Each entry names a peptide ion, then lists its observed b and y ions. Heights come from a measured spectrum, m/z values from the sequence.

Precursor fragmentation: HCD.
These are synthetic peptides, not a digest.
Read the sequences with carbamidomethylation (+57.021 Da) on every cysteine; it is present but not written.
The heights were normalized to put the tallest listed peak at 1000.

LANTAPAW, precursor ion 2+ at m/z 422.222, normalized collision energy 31
185.1284 -> 189 <b2> / 205.0972 -> 1000 <y1> / 276.1343 -> 339 <y2> / 299.1714 -> 116 <b3> /
373.1870 -> 476 <y3> / 400.2191 -> 146 <b4> / 444.2242 -> 92 <y4> / 471.2562 -> 336 <b5> /
568.3090 -> 59 <b6> / 639.3461 -> 137 <b7> / 730.3519 -> 16 <y7>

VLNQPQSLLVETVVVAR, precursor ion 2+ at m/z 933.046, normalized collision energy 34
175.1190 -> 186 <y1> / 213.1598 -> 202 <b2> / 246.1561 -> 60 <y2> / 327.2027 -> 147 <b3> /
345.2245 -> 59 <y3> / 444.2929 -> 70 <y4> / 455.2613 -> 85 <b4> / 644.4090 -> 123 <y6> /
705.9194 -> 46 <y13(2+)> / 773.4516 -> 181 <y7> / 872.5200 -> 271 <y8> / 880.4887 -> 38 <b8> /
985.6041 -> 378 <y9> / 1098.6881 -> 121 <y10> / 1185.7201 -> 246 <y11> / 1313.7787 -> 102 <y12> /
1410.8315 -> 1000 <y13> / 1652.9330 -> 26 <y15>

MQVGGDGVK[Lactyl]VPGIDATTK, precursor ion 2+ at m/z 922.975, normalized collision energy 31
147.1128 -> 192 <y1> / 248.1605 -> 27 <y2> / 260.1064 -> 649 <b2> / 349.2082 -> 29 <y3> /
359.1747 -> 69 <b3> / 420.2453 -> 46 <y4> / 473.2177 -> 63 <b5> / 522.2631 -> 13 <b10(2+)> /
535.2722 -> 17 <y5> / 551.3112 -> 66 <y10(2+)> / 588.2446 -> 70 <b6> / 645.2661 -> 6 <b7> /
744.3345 -> 15 <b8> / 748.8743 -> 13 <b15(2+)> / 793.4252 -> 686 <y16(2+)> / 802.4305 -> 1000 <y8> /
857.4545 -> 7 <y17(2+)> / 901.4989 -> 167 <y9> / 944.4506 -> 38 <b9> / 1043.5190 -> 84 <b10> /
1101.6150 -> 191 <y10> / 1257.7048 -> 52 <y12> / 1486.7748 -> 34 <y15> / 1585.8431 -> 90 <y16>

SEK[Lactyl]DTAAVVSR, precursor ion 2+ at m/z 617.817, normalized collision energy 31
175.1190 -> 486 <y1> / 217.0819 -> 228 <b2> / 262.1510 -> 218 <y2> / 352.6585 -> 8 <b6(2+)> /
361.2194 -> 282 <y3> / 388.1771 -> 9 <b7(2+)> / 417.1980 -> 271 <b3> / 460.2878 -> 257 <y4> /
509.7800 -> 52 <y9(2+)> / 531.3250 -> 307 <y5> / 532.2249 -> 115 <b4> / 602.3621 -> 356 <y6> /
703.4097 -> 1000 <y7> / 775.3469 -> 23 <b7> / 818.4366 -> 836 <y8> / 874.4153 -> 23 <b8> /
973.4836 -> 56 <b9> / 1018.5527 -> 363 <y9>

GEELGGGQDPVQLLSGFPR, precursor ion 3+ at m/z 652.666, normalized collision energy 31
175.1190 -> 234 <y1> / 187.0713 -> 337 <b2> / 272.1717 -> 206 <y2> / 316.1139 -> 265 <b3> /
395.2345 -> 17 <y7(2+)> / 419.2401 -> 34 <y3> / 429.1980 -> 66 <b4> / 476.2616 -> 382 <y4> /
486.2195 -> 140 <b5> / 543.2409 -> 37 <b6> / 563.2936 -> 1000 <y5> / 600.2624 -> 20 <b7> /
676.3777 -> 406 <y6> / 728.3210 -> 12 <b8> / 789.4617 -> 344 <y7> / 843.3479 -> 72 <b9> /
917.5203 -> 447 <y8> / 1016.5887 -> 36 <y9> / 1039.4691 -> 99 <b11> / 1113.6415 -> 157 <y10> /
1167.5277 -> 87 <b12> / 1280.6117 -> 9 <b13> / 1527.7914 -> 20 <y15>

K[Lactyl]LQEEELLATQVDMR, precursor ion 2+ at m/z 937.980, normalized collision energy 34
175.1190 -> 1000 <y1> / 306.1594 -> 366 <y2> / 314.2074 -> 209 <b2> / 442.2660 -> 258 <b3> /
749.3610 -> 173 <y6> / 820.3982 -> 348 <y7> / 933.4822 -> 268 <y8> / 1046.5663 -> 183 <y9> /
1304.6515 -> 231 <y11>

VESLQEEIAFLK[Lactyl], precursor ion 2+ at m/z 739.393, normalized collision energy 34
229.1183 -> 1000 <b2> / 316.1503 -> 551 <b3> / 429.2344 -> 37 <b4> / 686.3356 -> 45 <b6> /
921.4928 -> 513 <y7> / 1049.5514 -> 469 <y8> / 1162.6354 -> 182 <y9> / 1249.6675 -> 571 <y10> /
1378.7101 -> 72 <y11>

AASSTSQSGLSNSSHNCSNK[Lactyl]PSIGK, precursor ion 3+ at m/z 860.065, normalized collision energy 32
143.0815 -> 714 <b2> / 147.1128 -> 140 <y1> / 204.1343 -> 287 <y2> / 230.1135 -> 501 <b3> /
317.1456 -> 226 <b4> / 317.2183 -> 51 <y3> / 404.2504 -> 12 <y4> / 501.3031 -> 1000 <y5> /
505.2253 -> 22 <b6> / 701.4192 -> 55 <y6> / 720.3159 -> 21 <b8> / 890.4214 -> 43 <b10> /
902.4942 -> 34 <y8> / 929.9392 -> 403 <y17(2+)>

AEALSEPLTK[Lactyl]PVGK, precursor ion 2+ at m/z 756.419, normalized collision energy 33
147.1128 -> 54 <y1> / 201.0870 -> 579 <b2> / 204.1343 -> 148 <y2> / 272.1241 -> 797 <b3> /
303.2027 -> 23 <y3> / 385.2082 -> 51 <b4> / 400.2554 -> 754 <y4> / 456.2816 -> 72 <y8(2+)> /
472.2402 -> 44 <b5> / 600.3715 -> 161 <y5> / 601.2828 -> 17 <b6> / 605.3217 -> 29 <b11(2+)> /
656.3796 -> 14 <y12(2+)> / 698.3356 -> 30 <b7> / 701.4192 -> 170 <y6> / 814.5033 -> 51 <y7> /
911.5560 -> 1000 <y8> / 1040.5986 -> 146 <y9> / 1127.6306 -> 416 <y10> / 1240.7147 -> 56 <y11> /
1311.7518 -> 47 <y12>

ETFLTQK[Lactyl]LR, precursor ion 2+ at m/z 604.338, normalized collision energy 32
175.1190 -> 228 <y1> / 231.0975 -> 147 <b2> / 288.2030 -> 128 <y2> / 359.2163 -> 49 <y5(2+)> /
378.1660 -> 54 <b3> / 415.7584 -> 14 <y6(2+)> / 488.3191 -> 186 <y3> / 491.2500 -> 6 <b4> /
517.2819 -> 6 <b8(2+)> / 539.8164 -> 5 <y8(2+)> / 592.2977 -> 11 <b5> / 616.3777 -> 291 <y4> /
717.4254 -> 1000 <y5> / 830.5094 -> 371 <y6> / 920.4724 -> 5 <b7> / 977.5778 -> 182 <y7> /
1078.6255 -> 3 <y8>

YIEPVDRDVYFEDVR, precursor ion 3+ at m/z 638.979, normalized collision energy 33
175.1190 -> 133 <y1> / 274.1874 -> 1000 <y2> / 277.1547 -> 218 <b2> / 389.2143 -> 51 <y3> /
406.1973 -> 33 <b3> / 414.6980 -> 12 <y6(2+)> / 518.2569 -> 34 <y4> / 599.7962 -> 112 <y9(2+)> /
657.3097 -> 25 <y10(2+)> / 665.3253 -> 100 <y5> / 706.8439 -> 27 <y11(2+)> / 755.3702 -> 693 <y12(2+)> /
819.8915 -> 489 <y13(2+)> / 828.3887 -> 75 <y6> / 876.4336 -> 109 <y14(2+)> / 927.4570 -> 26 <y7> /
1042.4840 -> 24 <y8> / 1087.5419 -> 9 <b9> / 1250.6052 -> 23 <b10>

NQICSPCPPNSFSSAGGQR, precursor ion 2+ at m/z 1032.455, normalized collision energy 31
175.1190 -> 141 <y1> / 243.1088 -> 1000 <b2> / 356.1928 -> 645 <b3> / 360.1990 -> 30 <y3> /
417.2205 -> 65 <y4> / 488.2576 -> 47 <y5> / 516.2235 -> 111 <b4> / 575.2896 -> 107 <y6> /
602.7889 -> 314 <y12(2+)> / 603.2555 -> 95 <b5> / 662.3217 -> 119 <y7> / 700.3083 -> 56 <b6> /
731.3306 -> 394 <y14(2+)> / 774.8466 -> 34 <y15(2+)> / 809.3900 -> 69 <y8> / 860.3389 -> 80 <b7> /
896.4221 -> 136 <y9> / 911.4040 -> 40 <y17(2+)> / 1010.4650 -> 10 <y10> / 1054.4445 -> 12 <b9> /
1107.5178 -> 95 <y11> / 1204.5706 -> 909 <y12> / 1364.6012 -> 111 <y13> / 1402.5879 -> 7 <b12> /
1461.6539 -> 580 <y14> / 1489.6199 -> 8 <b13> / 1548.6859 -> 316 <y15> / 1708.7167 -> 333 <y16> /
1821.8007 -> 8 <y17>

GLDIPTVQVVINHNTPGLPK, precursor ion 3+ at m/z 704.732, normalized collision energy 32
147.1128 -> 321 <y1> / 171.1128 -> 498 <b2> / 244.1656 -> 510 <y2> / 256.1656 -> 37 <y5(2+)> /
286.1397 -> 1000 <b3> / 357.2496 -> 11 <y3> / 399.2238 -> 56 <b4> / 414.2711 -> 23 <y4> /
489.2618 -> 23 <y9(2+)> / 496.2766 -> 35 <b5> / 511.3239 -> 138 <y5> / 597.3243 -> 21 <b6> /
612.3715 -> 8 <y6> / 644.8723 -> 23 <y12(2+)> / 708.9016 -> 18 <y13(2+)> / 726.4145 -> 56 <y7> /
750.9121 -> 16 <b14(2+)> / 758.4357 -> 79 <y14(2+)> / 808.9596 -> 24 <y15(2+)> / 824.4512 -> 6 <b8> /
857.4860 -> 455 <y16(2+)> / 863.4734 -> 36 <y8> / 977.5163 -> 66 <y9> / 1090.6003 -> 214 <y10> /
1189.6688 -> 90 <y11> / 1288.7372 -> 49 <y12> / 1616.9119 -> 18 <y15> / 1698.9174 -> 13 <b16>

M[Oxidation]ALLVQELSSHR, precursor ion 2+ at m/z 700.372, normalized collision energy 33
175.1190 -> 964 <y1> / 219.0798 -> 515 <b2> / 312.1779 -> 67 <y2> / 332.1638 -> 834 <b3> /
399.2099 -> 76 <y3> / 445.2479 -> 209 <b4> / 486.2419 -> 153 <y4> / 599.3260 -> 195 <y5> /
728.3686 -> 347 <y6> / 856.4272 -> 946 <y7> / 955.4955 -> 1000 <y8> / 1068.5796 -> 808 <y9> /
1181.6637 -> 237 <y10> / 1252.7008 -> 67 <y11>